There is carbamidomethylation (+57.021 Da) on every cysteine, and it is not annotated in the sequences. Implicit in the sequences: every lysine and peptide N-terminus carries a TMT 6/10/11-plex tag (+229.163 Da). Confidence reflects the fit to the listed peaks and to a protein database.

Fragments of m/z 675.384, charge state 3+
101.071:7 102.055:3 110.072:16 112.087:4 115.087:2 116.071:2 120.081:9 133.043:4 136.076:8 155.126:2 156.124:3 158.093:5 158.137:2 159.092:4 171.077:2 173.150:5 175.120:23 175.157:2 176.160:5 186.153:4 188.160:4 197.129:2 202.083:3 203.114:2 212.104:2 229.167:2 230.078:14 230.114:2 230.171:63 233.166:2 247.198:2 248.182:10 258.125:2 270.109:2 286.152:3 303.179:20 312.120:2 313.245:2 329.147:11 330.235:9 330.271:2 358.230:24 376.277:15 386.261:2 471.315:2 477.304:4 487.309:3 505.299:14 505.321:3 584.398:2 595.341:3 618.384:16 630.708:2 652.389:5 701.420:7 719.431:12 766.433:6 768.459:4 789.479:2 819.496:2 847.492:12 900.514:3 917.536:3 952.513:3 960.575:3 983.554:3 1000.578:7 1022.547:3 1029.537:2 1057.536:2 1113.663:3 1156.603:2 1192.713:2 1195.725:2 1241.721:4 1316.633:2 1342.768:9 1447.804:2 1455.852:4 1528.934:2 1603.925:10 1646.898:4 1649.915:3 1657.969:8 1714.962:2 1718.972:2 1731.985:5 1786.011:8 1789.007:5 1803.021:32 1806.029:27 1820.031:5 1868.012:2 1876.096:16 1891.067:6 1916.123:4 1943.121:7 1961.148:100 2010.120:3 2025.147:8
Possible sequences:
1) QFLTQLM[Oxidation]QKEQR - 0.99
Monoisotopic mass: 2023.1290 Da; Matched intensity: 39%; Residues whose order the peaks leave open: K9-E10
Identified fragments: y1 175.12 | y2 303.18 | y4 789.48 | y5 917.54 | b1 358.23 | b2 505.30 | b3 618.38 | b4 719.43 | b5 847.49 | b6 960.58 | y1-NH3 158.09 | y2-NH3 286.15 | y5-NH3 900.51 | y6-CH4SO 1000.58 | y7-CH4SO 1113.66 | y8-CH4SO 1241.72 | y9-CH4SO 1342.77 | y10-CH4SO 1455.85 | b4-H2O 701.42 | b9-CH4SO 1528.93 | b10-CH4SO 1657.97 | a1 330.24 | a2 477.30 | a5 819.50 | imm Q 101.07 | imm E 102.06 | imm R-NH3 112.09 | imm F 120.08 | whole tag 230.17

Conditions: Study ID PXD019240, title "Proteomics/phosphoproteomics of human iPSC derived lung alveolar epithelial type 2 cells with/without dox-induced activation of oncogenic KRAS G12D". Biological source: Homo sapiens. Sample details: strain: iPSC line with NKX2-1 GFP and SFTPC tdTomato reporters; material: iPSC-derived alveolar epithelial type 2 cells; genotype: doxycycline-inducible KRAS G12D in AAVS1; extract: whole proteome; tmt mix: doxycycline vs vehicle. Peptides were produced with trypsin as the protease. MS used: Q Exactive HF-X. The software merged each recognised isotope cluster into one peak at charge 1.